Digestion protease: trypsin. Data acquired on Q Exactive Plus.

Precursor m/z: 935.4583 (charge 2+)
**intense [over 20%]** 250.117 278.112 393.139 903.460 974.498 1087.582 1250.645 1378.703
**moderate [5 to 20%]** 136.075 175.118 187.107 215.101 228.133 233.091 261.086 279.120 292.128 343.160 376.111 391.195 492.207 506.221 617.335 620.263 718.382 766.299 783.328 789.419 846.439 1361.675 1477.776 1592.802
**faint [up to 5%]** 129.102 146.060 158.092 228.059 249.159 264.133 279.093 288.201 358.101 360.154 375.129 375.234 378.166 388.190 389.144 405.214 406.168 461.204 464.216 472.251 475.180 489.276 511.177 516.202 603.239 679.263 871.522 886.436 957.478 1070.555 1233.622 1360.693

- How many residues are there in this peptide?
  17 residues in total.

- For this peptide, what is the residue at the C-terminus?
  That is arginine (R).

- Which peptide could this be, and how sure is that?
  NYDVQYIAGGATQNSIR, probability 0.99

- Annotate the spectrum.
  136.075 immonium Y | 158.092 y1-NH3 | 175.118 y1 | 187.107 int. DV-CO | 215.101 int. DV | 228.133 int. VQ | 250.117 a2 | 261.086 b2-NH3 | 264.133 int. QY-CO | 278.112 b2 | 288.201 y2 | 292.128 int. QY | 343.160 int. DVQ | 375.129 b3-H2O | 375.234 y3 | 376.111 b3-NH3 | 378.166 int. YDV | 391.195 int. VQY | 393.139 b3 | 405.214 int. QYI | 472.251 y4-NH3 | 475.180 b4-NH3 | 489.276 y4 | 492.207 b4 | 506.221 int. YDVQ | 603.239 b5-NH3 | 617.335 y5 | 620.263 b5 | 718.382 y6 | 766.299 b6-NH3 | 783.328 b6 | 789.419 y7 | 846.439 y8 | 886.436 y9-NH3 | 903.460 y9 | 957.478 y10-NH3 | 974.498 y10 | 1070.555 y11-NH3 | 1087.582 y11 | 1233.622 y12-NH3 | 1250.645 y12 | 1360.693 y13-H2O | 1361.675 y13-NH3 | 1378.703 y13 | 1477.776 y14 | 1592.802 y15

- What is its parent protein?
  Adenosine kinase (PHATRDRAFT_51242, B7GCE4), residues 54 to 70.